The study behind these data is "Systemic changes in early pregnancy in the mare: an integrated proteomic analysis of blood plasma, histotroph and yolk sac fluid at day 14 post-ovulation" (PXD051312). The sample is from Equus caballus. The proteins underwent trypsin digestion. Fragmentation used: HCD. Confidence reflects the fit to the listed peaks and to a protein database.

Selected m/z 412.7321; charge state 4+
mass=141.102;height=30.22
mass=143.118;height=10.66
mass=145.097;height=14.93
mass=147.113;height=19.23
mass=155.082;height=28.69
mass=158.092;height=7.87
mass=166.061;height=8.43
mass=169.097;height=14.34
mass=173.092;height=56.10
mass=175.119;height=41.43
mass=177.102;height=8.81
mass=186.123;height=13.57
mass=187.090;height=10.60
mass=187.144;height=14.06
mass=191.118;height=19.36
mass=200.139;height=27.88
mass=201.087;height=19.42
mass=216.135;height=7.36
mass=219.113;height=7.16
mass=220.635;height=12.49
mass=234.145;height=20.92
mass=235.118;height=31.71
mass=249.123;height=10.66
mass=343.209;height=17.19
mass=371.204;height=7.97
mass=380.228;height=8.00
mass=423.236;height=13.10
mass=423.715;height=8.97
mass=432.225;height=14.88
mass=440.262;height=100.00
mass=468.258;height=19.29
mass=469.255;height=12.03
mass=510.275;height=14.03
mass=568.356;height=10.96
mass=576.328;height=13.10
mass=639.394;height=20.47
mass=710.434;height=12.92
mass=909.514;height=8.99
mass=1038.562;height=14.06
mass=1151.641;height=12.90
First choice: AEPAKIETFRASLSK
Match confidence: fairly confident, 90%
Calculated mass: 1646.8992 Da
Precursor error: +0.1 ppm
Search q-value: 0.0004
Neutral mass: 1646.899 Da
Order not shown by the fragments: A1-E2, P3-K5, T8-L13
Identified fragments: 147.113 [y1] | 173.092 [a2] | 201.087 [b2] | 216.135 [y2-H2O] | 234.145 [y2] | 576.328 [y10(2+)] | 909.514 [y8] | 1038.562 [y9] | 1151.641 [y10]